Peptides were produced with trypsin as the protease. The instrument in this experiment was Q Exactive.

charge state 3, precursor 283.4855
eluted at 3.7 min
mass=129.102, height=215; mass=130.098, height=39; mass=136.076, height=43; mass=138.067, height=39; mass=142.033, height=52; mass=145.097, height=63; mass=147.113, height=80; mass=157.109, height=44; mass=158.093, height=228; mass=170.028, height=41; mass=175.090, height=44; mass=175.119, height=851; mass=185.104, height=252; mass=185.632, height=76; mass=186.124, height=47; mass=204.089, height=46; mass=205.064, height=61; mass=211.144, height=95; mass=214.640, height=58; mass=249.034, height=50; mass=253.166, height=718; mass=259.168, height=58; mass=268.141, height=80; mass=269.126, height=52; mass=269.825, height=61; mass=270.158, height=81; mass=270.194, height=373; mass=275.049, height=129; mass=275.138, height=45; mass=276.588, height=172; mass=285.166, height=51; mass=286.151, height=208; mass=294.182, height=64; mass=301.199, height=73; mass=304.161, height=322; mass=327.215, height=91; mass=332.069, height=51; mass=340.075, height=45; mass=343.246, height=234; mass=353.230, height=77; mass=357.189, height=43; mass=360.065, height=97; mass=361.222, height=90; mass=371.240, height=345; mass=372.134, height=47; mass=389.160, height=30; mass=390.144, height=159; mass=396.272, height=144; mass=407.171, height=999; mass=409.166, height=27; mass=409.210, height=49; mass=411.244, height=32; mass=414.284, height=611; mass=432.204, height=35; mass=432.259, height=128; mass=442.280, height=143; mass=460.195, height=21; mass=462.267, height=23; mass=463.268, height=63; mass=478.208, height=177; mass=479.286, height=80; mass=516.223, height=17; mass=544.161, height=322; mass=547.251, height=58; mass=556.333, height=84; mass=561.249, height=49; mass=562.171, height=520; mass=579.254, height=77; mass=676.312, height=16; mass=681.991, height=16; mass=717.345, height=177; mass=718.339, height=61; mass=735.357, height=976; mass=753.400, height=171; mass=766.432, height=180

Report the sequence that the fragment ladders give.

Since the precursor at m/z 283.4855 has charge 3+, its neutral mass is 847.435 Da.

Beginning at water plus a proton (19.018), read the y ions from the C-terminus:
y1 175.119: +156.101 = R
y2 304.161: +129.042 = E
y3 407.171: +103.010 = C
y4 478.208: +71.037 = A
y5 579.254: +101.046 = T
y6 735.357: +156.103 = R
MH+ exceeds the last y ion by 113.08, corresponding to L/I

b series, N-terminal residue first, counted from a proton (1.007):
b2 270.194: +269.187 = tentatively L/I + R, order unknown
b3 371.240: +101.046 = T
b4 442.280: +71.040 = A
Last b -> MH+ - H2O (whole peptide): 388.15 = a stretch that the mass alone does not identify

The sequence assigned to this spectrum is LRTACER, and its computed mass is 847.433 Da. These steps cannot tell L from I.

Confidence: 0.99
Peak labels: y1-H2O at 157.109, y1-NH3 at 158.093, y1 at 175.119, b3++ at 186.124, y3++ at 204.089, b2-NH3 at 253.166, b2 at 270.194, y2-H2O at 286.151, y2 at 304.161, a3 at 343.246, b3-H2O at 353.230, b3 at 371.240, y3-H2O at 389.160, y3-NH3 at 390.144, y3 at 407.171, a4 at 414.284, internal RTAC at 432.204, b4 at 442.280, y4-H2O at 460.195, y4 at 478.208, y5-H2O at 561.249, y5 at 579.254, y6-H2O at 717.345, y6 at 735.357